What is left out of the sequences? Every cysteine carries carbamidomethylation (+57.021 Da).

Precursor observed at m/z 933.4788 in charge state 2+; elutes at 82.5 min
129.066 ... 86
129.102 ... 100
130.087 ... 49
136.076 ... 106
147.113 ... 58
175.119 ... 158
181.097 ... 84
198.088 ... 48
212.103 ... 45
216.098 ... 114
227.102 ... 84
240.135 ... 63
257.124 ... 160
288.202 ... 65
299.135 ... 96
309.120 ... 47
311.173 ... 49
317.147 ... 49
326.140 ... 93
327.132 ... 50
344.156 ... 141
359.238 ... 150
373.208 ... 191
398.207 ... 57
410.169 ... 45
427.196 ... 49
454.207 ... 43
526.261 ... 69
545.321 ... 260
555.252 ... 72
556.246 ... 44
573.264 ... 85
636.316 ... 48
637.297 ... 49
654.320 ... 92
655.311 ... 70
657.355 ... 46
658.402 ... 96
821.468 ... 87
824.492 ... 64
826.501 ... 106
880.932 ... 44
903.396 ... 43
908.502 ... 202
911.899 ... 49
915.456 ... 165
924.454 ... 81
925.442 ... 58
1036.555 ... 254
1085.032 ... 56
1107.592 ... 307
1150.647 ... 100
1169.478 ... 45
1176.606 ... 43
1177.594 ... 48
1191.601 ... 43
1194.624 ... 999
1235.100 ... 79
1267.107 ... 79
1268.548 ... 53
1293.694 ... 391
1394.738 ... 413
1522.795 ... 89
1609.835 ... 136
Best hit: GAQSQTVSAQSYIWALR - 99%
Modified residues: none
Elemental formula: C82H128N24O26
Calculated monoisotopic mass: 1864.9432 Da
Matched intensity: 68%
Protein: E3 ubiquitin-protein ligase TRIM31 (Trim31, Q8R0K2)
Species: Mus musculus
Neutral mass: 1864.943 Da
Annotation: 129.066 (b2), 136.076 (Imm-Y), 175.119 (y1), 198.088 (internal QS-H2O), 216.098 (internal QS), 257.124 (b3), 288.202 (y2), 299.135 (internal SQT-H2O), 317.147 (internal SQT), 327.132 (b4-NH3), 344.156 (b4), 359.238 (y3), 454.207 (b5-H2O), 545.321 (y4), 555.252 (b6-H2O), 573.264 (b6), 654.320 (b7-H2O), 655.311 (b7-NH3), 658.402 (y5), 821.468 (y6), 908.502 (y7), 1036.555 (y8), 1107.592 (y9), 1176.606 (y10-H2O), 1177.594 (y10-NH3), 1194.624 (y10), 1293.694 (y11), 1394.738 (y12), 1522.795 (y13), 1609.835 (y14)

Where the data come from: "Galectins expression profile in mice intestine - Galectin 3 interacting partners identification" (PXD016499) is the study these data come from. Organism of origin: Mus musculus. Conditions of this sample: strain: C57BL/6; material: jejunum enterocytes. The digesting enzyme was trypsin. For these spectra the fragmentation method was HCD.